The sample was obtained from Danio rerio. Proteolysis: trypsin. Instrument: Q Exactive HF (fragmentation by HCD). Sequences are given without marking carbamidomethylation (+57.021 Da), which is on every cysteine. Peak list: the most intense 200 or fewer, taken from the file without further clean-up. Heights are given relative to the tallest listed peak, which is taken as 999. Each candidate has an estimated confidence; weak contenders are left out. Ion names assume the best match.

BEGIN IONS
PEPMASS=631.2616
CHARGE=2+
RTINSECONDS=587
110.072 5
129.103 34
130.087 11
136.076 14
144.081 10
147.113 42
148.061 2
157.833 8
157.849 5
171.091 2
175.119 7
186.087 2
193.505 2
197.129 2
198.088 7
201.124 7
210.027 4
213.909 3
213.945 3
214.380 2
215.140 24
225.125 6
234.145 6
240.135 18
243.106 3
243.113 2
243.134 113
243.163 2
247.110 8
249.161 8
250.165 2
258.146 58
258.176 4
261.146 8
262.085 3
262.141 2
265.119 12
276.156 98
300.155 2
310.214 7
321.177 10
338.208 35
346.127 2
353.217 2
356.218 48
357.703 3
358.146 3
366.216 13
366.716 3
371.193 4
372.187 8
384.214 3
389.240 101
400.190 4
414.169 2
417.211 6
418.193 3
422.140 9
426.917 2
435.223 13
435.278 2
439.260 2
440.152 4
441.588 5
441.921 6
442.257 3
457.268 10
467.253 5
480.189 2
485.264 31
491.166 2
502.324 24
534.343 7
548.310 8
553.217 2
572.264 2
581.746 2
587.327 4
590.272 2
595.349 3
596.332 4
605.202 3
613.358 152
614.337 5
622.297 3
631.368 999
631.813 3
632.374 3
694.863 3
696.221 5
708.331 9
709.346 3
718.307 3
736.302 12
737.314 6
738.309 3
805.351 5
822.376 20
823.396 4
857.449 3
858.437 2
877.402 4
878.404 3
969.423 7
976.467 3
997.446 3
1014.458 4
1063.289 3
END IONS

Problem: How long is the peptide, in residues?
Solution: Length: 10 residues.

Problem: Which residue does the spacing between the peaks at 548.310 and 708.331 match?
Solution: Taking the difference yields 160.021, in agreement with cysteine (C) with carbamidomethylation, residue mass 160.031.

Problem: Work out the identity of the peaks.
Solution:
- 147.113: y1 +K
- 234.145: y2 +S
- 321.177: y3 +S
- 435.223: y4 +N
- 548.310: y5 +I
- 708.331: y6 +C
- 822.376: y7 +N
- 969.423: y8 +M[+15.9949]
- 440.152: b3 +EYM[+15.9949]
- 129.103: y1-H2O
- 130.087: y1-NH3
- 417.211: y4-H2O
- 418.193: y4-NH3
- 805.351: y7-NH3
- 422.140: b3-H2O
- 696.221: b5-H2O
- 265.119: a2
- 136.076: imm(Y)

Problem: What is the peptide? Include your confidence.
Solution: EYM[+15.9949]NCINSSK
ID confidence: 99%

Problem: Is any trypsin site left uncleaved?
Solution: There are none.

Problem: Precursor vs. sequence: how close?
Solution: The error is -2.2 ppm relative to the theoretical m/z of 631.2630.